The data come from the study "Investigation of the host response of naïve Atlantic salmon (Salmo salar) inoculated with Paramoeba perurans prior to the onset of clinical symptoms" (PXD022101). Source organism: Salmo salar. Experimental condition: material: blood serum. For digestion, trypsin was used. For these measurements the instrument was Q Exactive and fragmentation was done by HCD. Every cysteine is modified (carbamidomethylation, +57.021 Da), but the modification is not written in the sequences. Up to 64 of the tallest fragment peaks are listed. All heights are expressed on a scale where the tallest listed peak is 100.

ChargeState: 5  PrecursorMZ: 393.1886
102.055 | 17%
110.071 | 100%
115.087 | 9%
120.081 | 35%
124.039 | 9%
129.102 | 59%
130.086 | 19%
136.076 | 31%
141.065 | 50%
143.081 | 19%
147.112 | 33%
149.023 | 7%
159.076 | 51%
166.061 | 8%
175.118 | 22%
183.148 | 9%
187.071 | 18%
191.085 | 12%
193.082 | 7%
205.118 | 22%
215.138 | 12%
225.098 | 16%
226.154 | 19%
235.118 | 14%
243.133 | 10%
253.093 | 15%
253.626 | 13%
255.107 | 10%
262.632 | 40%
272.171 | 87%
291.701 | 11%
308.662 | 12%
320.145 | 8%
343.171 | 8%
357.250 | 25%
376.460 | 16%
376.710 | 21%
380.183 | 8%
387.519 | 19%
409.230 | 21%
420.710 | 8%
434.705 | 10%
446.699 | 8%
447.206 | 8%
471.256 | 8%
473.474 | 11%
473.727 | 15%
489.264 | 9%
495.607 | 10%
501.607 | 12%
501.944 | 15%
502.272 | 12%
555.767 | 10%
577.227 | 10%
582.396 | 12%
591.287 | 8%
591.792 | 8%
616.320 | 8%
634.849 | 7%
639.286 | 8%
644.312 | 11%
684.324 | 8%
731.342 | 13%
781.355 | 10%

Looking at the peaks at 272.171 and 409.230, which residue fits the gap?
Observed difference: 137.059. Matching residue: histidine (H). Residue mass: 137.059.

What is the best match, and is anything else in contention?
ADRPGFASHLEAADDHPR [0.99]

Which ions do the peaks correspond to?
102.055	imm. E
110.071	imm. H
115.087	internal AA-CO
120.081	imm. F
143.081	internal AA
159.076	a2+
175.118	y1+
187.071	b2+
205.118	y3++
215.138	internal LE-CO
225.098	internal SH
235.118	internal HP
243.133	internal LE
253.093	internal DH
253.626	y4-H2O++
262.632	y4++
272.171	y2+
320.145	y5++
343.171	b3+
387.519	y10+++
409.230	y3+
446.699	y8-H2O++
591.287	b11++
591.792	b11++ isotope
616.320	a6+
639.286	y5+
644.312	b6+
781.355	y7+

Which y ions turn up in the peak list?
y1, y2, y3, y4, y5, y7 and y10.

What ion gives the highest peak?
The peak at m/z 110.071 is assigned to imm. H, which represents the immonium ion of histidine.

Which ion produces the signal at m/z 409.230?
m/z 409.230 is labelled y3+, which refers to the last 3 residues (HPR), charge 1+.